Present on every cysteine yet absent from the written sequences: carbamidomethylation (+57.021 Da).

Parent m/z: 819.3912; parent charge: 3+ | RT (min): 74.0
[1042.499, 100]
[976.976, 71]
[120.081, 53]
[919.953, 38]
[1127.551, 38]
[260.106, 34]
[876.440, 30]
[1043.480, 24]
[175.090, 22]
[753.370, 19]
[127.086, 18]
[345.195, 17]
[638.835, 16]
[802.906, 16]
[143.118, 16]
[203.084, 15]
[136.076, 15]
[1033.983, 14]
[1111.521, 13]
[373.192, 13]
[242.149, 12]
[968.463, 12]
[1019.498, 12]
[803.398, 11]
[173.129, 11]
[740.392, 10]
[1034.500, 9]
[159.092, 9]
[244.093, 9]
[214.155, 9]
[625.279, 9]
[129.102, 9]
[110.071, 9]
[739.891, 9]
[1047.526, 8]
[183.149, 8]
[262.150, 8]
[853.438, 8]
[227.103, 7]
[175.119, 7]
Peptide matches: not identified
Neutral mass: 2455.152 Da

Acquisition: Species listed for the study: Homo sapiens and Mus musculus. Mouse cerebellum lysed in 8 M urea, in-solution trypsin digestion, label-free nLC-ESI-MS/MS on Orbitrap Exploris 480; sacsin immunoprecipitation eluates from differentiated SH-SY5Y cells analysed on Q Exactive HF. Experimental condition: strain: C57BL/6; material: cerebellum; genotype: wild type; extract: whole tissue lysate (8 M urea); method: Orbitrap Exploris 480. Digestion: trypsin. Fragmentation mode: HCD.